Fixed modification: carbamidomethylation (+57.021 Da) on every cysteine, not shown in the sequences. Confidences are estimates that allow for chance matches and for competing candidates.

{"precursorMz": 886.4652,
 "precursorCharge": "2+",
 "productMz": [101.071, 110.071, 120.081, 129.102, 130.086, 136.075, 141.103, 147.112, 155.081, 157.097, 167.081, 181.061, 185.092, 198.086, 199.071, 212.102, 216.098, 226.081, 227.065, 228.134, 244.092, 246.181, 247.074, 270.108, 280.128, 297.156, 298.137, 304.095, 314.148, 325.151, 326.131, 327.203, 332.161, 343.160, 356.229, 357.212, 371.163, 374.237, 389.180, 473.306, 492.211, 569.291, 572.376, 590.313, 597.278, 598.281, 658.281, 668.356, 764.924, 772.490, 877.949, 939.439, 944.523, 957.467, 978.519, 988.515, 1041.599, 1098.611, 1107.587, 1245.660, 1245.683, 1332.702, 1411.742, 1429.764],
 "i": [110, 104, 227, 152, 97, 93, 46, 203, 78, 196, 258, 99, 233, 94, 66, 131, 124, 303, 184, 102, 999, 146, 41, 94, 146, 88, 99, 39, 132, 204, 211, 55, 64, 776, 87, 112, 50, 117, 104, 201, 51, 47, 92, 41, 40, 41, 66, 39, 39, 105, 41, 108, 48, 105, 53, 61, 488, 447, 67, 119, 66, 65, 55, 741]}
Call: QDVPSFGPGDTVVVQVK
Estimated probability: 99%
Formula: C79H126N20O26
Calculated monoisotopic mass: 1770.9152 Da
Error: +0.4 ppm
Share of listed intensity explained: 81%
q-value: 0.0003
Measured neutral mass: 1770.916 Da
Order not shown by the fragments: Q1-D2, P8-D10, T11-V12
Fragment assignments: 244.092: b2 | 343.160: b3 | 1429.764: y14 | 1041.599: y10 | 1098.611: y11 | 226.081: b2-H2O | 167.081: PS-H2O internal | 185.092: PS internal | 120.081: F immonium | 326.131: b3-NH3 | 325.151: b3-H2O | 147.112: y1 | 473.306: y4 | 157.097: PS-CO internal | 227.065: b2-NH3 | 129.102: y1-H2O | 246.181: y2 | 314.148: PSF-H2O internal | 212.102: GPG internal | 216.098: a2 | 374.237: y3 | 357.212: y3-NH3 | 101.071: a1 | 772.490: y7 | 389.180: PSFG internal | 228.134: VQ internal | 130.086: y1-NH3 | 270.108: PGD internal | 572.376: y5 | 356.229: y3-H2O | 155.081: GP internal | 1245.683: y12 | 1332.702: y13 | 332.161: PSF internal | 1411.742: y14-H2O | 327.203: VVQ internal | 569.291: PGDTVV internal | 877.949: precursor-NH3²⁺ | 764.924: y15²⁺

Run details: Protease: trypsin. Acquisition instrument: Q Exactive. These are deconvoluted peaks, so an ion of higher charge, the precursor included, can appear at its 1+ m/z.